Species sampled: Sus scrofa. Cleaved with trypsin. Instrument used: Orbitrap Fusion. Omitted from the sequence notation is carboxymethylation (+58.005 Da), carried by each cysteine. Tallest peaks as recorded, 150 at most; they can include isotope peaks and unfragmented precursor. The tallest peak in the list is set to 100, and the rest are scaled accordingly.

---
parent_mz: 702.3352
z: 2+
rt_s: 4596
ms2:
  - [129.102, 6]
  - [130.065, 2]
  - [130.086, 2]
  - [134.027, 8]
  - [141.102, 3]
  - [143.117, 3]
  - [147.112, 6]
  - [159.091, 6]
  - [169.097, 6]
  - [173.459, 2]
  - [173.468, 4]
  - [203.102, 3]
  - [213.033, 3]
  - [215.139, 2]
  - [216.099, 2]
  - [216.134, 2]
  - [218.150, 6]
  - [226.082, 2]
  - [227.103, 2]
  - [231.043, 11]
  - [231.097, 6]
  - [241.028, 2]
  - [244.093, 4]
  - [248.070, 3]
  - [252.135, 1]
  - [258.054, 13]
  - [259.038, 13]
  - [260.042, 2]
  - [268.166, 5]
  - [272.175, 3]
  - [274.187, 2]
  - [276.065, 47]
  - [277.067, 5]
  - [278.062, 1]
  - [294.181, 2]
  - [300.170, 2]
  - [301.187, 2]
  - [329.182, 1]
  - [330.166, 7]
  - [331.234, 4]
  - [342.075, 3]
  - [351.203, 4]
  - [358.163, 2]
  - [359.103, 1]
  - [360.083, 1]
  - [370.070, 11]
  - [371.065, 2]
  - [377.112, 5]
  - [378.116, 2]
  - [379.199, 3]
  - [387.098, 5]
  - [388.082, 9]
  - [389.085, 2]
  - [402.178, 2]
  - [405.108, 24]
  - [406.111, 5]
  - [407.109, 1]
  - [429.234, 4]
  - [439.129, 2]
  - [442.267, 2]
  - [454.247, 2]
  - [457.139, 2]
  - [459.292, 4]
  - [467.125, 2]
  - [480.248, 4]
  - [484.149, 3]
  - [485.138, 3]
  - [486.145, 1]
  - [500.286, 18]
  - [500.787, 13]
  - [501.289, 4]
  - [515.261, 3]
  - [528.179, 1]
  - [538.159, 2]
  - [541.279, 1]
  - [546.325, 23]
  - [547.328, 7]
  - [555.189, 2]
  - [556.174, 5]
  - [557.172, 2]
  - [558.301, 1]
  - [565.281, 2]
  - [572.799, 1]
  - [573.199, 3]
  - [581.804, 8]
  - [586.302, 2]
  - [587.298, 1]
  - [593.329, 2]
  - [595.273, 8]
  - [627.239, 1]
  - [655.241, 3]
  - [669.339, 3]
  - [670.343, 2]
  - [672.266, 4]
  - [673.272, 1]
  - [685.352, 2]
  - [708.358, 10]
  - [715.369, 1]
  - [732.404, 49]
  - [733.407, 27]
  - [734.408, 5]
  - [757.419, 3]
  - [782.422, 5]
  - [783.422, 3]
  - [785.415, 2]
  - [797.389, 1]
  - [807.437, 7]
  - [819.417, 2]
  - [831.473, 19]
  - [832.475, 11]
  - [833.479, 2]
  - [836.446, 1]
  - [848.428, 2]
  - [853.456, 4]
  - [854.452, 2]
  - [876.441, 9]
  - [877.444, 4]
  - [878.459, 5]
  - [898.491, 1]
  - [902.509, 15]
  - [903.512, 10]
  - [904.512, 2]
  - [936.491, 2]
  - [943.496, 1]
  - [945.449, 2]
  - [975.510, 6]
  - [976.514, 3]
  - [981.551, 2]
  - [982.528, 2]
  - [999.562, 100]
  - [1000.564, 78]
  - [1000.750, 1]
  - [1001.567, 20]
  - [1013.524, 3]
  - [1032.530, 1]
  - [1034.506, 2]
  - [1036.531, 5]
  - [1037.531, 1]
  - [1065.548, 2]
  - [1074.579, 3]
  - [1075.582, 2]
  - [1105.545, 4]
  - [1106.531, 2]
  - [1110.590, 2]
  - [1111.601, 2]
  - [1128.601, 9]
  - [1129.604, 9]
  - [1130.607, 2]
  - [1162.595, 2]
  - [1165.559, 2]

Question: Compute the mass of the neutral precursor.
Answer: From (m/z − 1.00728) × 2 we get 1402.656 Da.

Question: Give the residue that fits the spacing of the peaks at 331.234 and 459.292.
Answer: The interval measures 128.058 and matches glutamine (Q), residue mass 128.059.

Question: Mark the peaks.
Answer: y_1+ at 147.112, y_2+ at 218.150, y_3+ at 331.234, y_4+ at 459.292, y_5+ at 546.325, y_6+ at 732.404, y_7+ at 831.473, y_8+ at 902.509, y_9+ at 999.562, y_9++ at 500.286, y_10+ at 1128.601, b_2+ at 276.065, b_3+ at 405.108, b_5+ at 573.199, b_6+ at 672.266, y_1-H2O+ at 129.102, y_1-NH3+ at 130.086, y_4-NH3+ at 442.267, y_9-H2O+ at 981.551, y_9-NH3+ at 982.528, y_10-H2O+ at 1110.590, b_2-H2O+ at 258.054, b_2-NH3+ at 259.038, b_3-H2O+ at 387.098, b_3-NH3+ at 388.082, b_4-H2O+ at 484.149, b_4-NH3+ at 485.138, b_5-H2O+ at 555.189, b_5-NH3+ at 556.174, b_6-NH3+ at 655.241, a_1+ at 134.027, a_2+ at 248.070, a_3+ at 377.112, int(PA-CO) at 141.102, int(PA) at 169.097, int(SQ) at 216.099, int(NE-H2O) at 226.082, int(EP) at 227.103, int(NE) at 244.093, int(PAV) at 268.166, int(SQL) at 329.182, int(WSQ) at 402.178, int(PAVW) at 454.247, int(WSQL) at 515.261, int(PAVWS) at 541.279, int(PAVWSQ) at 669.339, imm. W at 159.091, b_2-NH3+ isotope at 260.042, b_2+ isotope at 277.067, a_3+ isotope at 378.116, b_3-NH3+ isotope at 389.085, b_3+ isotope at 406.111, b_4-NH3+ isotope at 486.145, y_9++ isotope at 500.787, y_9++ 2nd isotope at 501.289, y_5+ isotope at 547.328, b_5-NH3+ isotope at 557.172, int(PAVWSQ) isotope at 670.343, b_6+ isotope at 673.272, y_6+ isotope at 733.407, y_6+ 2nd isotope at 734.408, y_7+ isotope at 832.475, y_7+ 2nd isotope at 833.479, y_8+ isotope at 903.512, y_8+ 2nd isotope at 904.512, y_9+ isotope at 1000.564, y_9+ 2nd isotope at 1001.567, y_10-H2O+ isotope at 1111.601, y_10+ isotope at 1129.604, y_10+ 2nd isotope at 1130.607

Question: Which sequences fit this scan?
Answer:
* CNEPAVWSQLAK (99%)

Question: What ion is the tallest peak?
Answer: Peak at m/z 999.562, assigned y_9+: the last 9 residues (PAVWSQLAK), charge 1+.

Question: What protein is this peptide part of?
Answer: Clathrin heavy chain (A0A4X1SSY6), residues 1196 to 1207; it is shared, with other genes numbering 3.

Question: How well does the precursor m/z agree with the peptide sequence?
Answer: From the calculated m/z, 702.3348, an error of +0.5 ppm follows.

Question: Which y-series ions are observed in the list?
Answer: y1, y2, y3, y4, y5, y6, y7, y8, y9 and y10.